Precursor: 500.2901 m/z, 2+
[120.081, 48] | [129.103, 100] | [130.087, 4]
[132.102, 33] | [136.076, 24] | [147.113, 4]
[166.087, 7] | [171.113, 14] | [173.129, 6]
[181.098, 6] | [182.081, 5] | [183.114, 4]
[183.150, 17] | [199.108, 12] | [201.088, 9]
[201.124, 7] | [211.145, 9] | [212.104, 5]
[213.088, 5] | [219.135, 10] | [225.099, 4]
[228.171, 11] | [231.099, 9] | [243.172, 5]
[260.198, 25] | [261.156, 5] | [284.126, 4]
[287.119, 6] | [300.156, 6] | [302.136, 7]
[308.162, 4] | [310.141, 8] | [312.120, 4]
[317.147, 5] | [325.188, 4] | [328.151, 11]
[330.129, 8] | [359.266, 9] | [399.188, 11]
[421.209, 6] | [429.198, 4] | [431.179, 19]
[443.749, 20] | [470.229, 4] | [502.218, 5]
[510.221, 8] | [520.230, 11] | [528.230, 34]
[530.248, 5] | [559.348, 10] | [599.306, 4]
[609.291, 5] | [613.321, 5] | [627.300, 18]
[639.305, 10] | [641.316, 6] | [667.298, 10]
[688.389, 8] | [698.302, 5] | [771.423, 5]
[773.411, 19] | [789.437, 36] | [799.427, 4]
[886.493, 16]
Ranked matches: {"LPTEAEVKL": "99%"}
Formula: C45H78N10O15
Precursor mass error: +0.8 ppm
Matched intensity: 45%
Bond coverage: 7 of 8
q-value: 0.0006
Protein: Formin-like protein 3 (FMNL3, Q8IVF7)
Location: 685-693
Taxon: Homo sapiens
Precursor neutral mass: 998.566 Da
Order taken from the database: A5-E6
Peak annotations: 132.10: y1+ | 183.15: a2+ | 211.15: b2+ | 243.17: y2-NH3+ | 260.20: y2+ | 284.13: int TEA-H2O | 300.16: int AEV | 302.14: int TEA | 310.14: int PTE-H2O | 312.12: int EAE-H2O | 328.15: int PTE | 330.13: int EAE | 359.27: y3+ | 399.19: int PTEA | 429.20: int EAEV | 431.18: int TEAE | 443.75: y8++ | 528.23: int PTEAE | 559.35: y5+ | 613.32: a6+ | 627.30: int PTEAEV | 641.32: b6+ | 688.39: y6+ | 771.42: y7-H2O+ | 789.44: y7+ | 886.49: y8+

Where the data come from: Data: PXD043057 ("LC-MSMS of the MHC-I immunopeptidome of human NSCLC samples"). The sample was prepared from Homo sapiens. The sample: material: lung tumor tissue; clinical group: non-small cell lung carcinoma; extract: MHC class I immunoprecipitation (W6/32), eluted peptides. Was there a digestion step? No, the peptides were measured without protease treatment. Instrument of acquisition: orbitrap.